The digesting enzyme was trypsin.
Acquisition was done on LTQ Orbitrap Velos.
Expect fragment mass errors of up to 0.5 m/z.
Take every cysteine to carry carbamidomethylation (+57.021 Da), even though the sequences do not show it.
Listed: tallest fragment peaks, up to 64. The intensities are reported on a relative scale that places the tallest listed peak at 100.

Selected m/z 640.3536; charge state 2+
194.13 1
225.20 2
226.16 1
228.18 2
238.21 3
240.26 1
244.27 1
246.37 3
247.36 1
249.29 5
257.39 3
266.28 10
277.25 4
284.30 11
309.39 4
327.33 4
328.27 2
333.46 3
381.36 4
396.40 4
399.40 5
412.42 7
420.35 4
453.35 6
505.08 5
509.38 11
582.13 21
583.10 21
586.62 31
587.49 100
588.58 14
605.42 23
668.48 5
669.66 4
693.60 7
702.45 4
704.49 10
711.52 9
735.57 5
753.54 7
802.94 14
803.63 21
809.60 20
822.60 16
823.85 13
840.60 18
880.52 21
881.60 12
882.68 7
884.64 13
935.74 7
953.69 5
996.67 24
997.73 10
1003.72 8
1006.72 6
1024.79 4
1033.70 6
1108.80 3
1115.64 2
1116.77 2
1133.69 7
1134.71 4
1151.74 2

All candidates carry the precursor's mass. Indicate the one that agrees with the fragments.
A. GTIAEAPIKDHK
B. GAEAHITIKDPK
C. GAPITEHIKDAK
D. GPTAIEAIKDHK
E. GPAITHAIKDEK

Answer: D (GPTAIEAIKDHK). Counting the matched b and y ions gives 7 for A, 3 for B, 7 for C, 12 for D and 5 for E.

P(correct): 0.99
Ion assignments: 284.30: y2, 399.40: y3, 711.52: y6, 840.60: y7, 953.69: y8, 1024.79: y9, 327.33: b4, 753.54: b8, 996.67: b10, 1133.69: b11, 266.28: y2-H2O, 381.36: y3-H2O, 509.38: y4-H2O, 693.60: y6-H2O, 822.60: y7-H2O, 935.74: y8-H2O, 1006.72: y9-H2O, 1108.80: y10-NH3, 238.21: b3-H2O, 309.39: b4-H2O, 735.57: b8-H2O, 1115.64: b11-H2O, 1116.77: b11-NH3, 228.18: a3, 412.42: a5, 997.73: b10+i, 1134.71: b11+i